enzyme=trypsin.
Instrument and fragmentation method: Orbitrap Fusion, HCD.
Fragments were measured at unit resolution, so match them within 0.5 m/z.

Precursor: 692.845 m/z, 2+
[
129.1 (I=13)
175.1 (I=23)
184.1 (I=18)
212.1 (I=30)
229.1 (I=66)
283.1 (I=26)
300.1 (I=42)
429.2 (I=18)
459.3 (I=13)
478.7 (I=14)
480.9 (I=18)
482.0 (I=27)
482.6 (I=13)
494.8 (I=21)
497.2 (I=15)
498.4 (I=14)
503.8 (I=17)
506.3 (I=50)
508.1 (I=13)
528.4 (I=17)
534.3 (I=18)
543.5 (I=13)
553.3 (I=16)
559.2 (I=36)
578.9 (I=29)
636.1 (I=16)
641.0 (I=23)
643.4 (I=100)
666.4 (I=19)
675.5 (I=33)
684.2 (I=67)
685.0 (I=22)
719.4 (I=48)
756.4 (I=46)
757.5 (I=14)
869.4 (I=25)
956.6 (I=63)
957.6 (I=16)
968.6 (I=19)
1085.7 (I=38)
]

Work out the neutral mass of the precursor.
Applying (m/z − 1.00728) × 2 yields 1383.675 Da.

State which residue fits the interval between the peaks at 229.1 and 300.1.
The gap amounts to 71.0; the matching residue is alanine (A) at residue mass 71.0.

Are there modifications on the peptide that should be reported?
None to report.

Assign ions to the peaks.
175.1: y1 +R, 506.3: y4 +TTE, 643.4: y5 +H, 756.4: y6 +I, 869.4: y7 +L, 956.6: y8 +S, 478.7: y8++, 1085.7: y9 +E, 543.5: y9++, 578.9: y10++ +A, 636.1: y11++ +N, 229.1: b2 +NN, 300.1: b3 +A, 429.2: b4 +E, 534.3: y9-H2O++, 212.1: b2-NH3, 283.1: b3-NH3, 684.2: precursor-H2O++, 757.5: y6 M+1, 957.6: y8 M+1

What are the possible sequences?
#1 NNAESLIHTTER (99%)